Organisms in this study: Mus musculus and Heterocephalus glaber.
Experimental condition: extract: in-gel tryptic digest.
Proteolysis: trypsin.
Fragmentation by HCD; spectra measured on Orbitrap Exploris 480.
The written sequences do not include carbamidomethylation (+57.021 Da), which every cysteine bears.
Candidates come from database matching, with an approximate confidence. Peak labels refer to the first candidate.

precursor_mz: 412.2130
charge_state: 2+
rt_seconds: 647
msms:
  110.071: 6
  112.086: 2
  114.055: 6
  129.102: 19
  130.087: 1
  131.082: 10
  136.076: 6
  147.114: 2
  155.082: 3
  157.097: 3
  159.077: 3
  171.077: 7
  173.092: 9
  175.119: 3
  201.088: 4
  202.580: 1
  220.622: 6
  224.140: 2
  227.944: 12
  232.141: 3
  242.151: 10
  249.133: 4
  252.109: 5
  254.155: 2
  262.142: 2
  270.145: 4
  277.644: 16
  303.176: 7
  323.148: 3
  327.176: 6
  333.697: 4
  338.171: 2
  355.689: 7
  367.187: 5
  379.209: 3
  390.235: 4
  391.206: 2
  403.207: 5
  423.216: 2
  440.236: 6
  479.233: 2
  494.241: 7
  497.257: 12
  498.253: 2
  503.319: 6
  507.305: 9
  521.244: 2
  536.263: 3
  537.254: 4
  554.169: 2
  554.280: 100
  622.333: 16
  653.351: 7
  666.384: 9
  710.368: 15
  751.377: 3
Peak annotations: 554.280 is y6, 129.102 is internal GV-CO, 277.644 is y6++, 710.368 is y8, 497.257 is y5, 242.151 is a3, 303.176 is y3, 653.351 is y7, 171.077 is b2, 355.689 is y8++, 220.622 is y4++, 327.176 is y7++, 110.071 is immonium H, 440.236 is y4, 114.055 is b1, 403.207 is prec-H2O++, 252.109 is internal GGH, 537.254 is y6-NH3, 249.133 is y5++, 270.145 is b3, 175.119 is y1, 323.148 is internal GGHA, 232.141 is y2, 157.097 is internal GV, 521.244 is b6, 423.216 is y4-NH3, 112.086 is immonium R-NH3
Call: [+42.0106]-AGVGGHAGR, 99%
PTMs: acetylation on the N-terminus | Molecular formula: C33H54N14O11 | Precursor mass error: +2.2 ppm | Share of listed intensity explained: 66% | Bonds covered: 8 of 8 | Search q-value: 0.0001 | Precursor neutral mass: 822.411 Da